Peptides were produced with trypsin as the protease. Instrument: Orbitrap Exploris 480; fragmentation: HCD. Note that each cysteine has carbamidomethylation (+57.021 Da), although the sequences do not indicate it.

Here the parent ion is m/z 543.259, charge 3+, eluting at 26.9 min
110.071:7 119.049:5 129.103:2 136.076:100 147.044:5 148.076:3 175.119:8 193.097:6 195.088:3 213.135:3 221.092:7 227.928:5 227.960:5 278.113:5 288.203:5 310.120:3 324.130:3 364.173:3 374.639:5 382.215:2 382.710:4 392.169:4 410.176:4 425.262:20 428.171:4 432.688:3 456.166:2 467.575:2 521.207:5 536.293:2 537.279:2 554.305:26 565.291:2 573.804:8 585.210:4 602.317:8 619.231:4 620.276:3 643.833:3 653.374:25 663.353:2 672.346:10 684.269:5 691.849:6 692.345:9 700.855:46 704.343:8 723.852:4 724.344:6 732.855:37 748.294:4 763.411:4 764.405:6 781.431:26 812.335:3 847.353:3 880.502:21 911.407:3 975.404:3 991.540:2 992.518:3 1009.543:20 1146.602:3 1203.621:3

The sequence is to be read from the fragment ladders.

Precursor m/z = 543.259, charge = 3+, neutral mass = 1626.755 Da.

We read the y series from the C-terminus, starting from water plus a proton (19.018):
y1 175.119: +156.101 = R
y2 288.203: +113.084 = L/I
y3 425.262: +137.059 = H
y4 554.305: +129.043 = E
y5 653.374: +99.069 = V
y6 781.431: +128.057 = Q
y7 880.502: +99.071 = V
y8 1009.543: +129.041 = E
y9 1146.602: +137.059 = H
y10 1203.621: +57.019 = G
Taking the last y ion from MH+ leaves 424.14 = a gap, left open

Here is the b series, read from the N-terminus and starting from a proton (1.007):
b2 221.092: +220.085 = a gap that fits G + Y (order open)
b3 278.113: +57.021 = G
b 619.231: +341.118 = a gap, left open
b 975.404: +356.173 = a gap, left open

From b 278.113, y 1203.621 and the neutral mass: 147.04 = M(+15.99)

Putting the steps together: {220.085}GM[Oxidation]GHEVQVEHLR. This is not a full sequence. L is written for L/I.

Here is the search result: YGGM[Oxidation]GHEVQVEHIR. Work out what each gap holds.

- YG: calculated 220.085, observed 220.085
Whole peptide: calculated 1626.757 Da, measured 1626.755.

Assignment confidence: 0.99
Annotated peaks: 136.076: immonium Y, 700.855: y13-CH4SO++, 732.855: y13++, 781.431: y6, 554.305: y4, 653.374: y5, 880.502: y7, 425.262: y3, 1009.543: y8, 672.346: y12-CH4SO++, 573.804: y9++, 602.317: y10++, 704.343: y12++, 175.119: y1, 221.092: b2, 110.071: immonium H, 724.344: y13-NH3++, 764.405: y6-NH3, 193.097: a2, 288.203: y2, 278.113: b3, 374.639: b7++, 723.852: y13-H2O++, 619.231: b6, 382.710: y6-NH3++, 975.404: b9, 195.088: internal GH, 992.518: y8-NH3, 1203.621: y10, 1146.602: y9, 324.130: internal GHE, 911.407: b9-CH4SO, 310.120: b6++, 213.135: y3++, 382.215: y6-H2O++, 991.540: y8-H2O, 536.293: y4-H2O, 537.279: y4-NH3, 565.291: y9-NH3++